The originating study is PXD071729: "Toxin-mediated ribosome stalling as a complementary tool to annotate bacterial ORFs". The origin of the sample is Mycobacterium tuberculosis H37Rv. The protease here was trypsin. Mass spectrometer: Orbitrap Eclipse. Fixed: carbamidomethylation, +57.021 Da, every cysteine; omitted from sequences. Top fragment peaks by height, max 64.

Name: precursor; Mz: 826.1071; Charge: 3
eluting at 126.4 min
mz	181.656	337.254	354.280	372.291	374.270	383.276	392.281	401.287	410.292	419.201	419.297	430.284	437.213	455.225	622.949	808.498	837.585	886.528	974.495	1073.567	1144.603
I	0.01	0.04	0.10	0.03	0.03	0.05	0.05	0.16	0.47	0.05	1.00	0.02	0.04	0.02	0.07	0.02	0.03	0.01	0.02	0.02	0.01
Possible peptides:
- [Gln->pyro-Glu]-QLLPTEHTAVATMDVAELIEAIK - 60%
Observed mass: 2475.299 Da
Assignments:
ion	m/z
y8	886.53
b9	974.50
b10	1073.57
b11	1144.60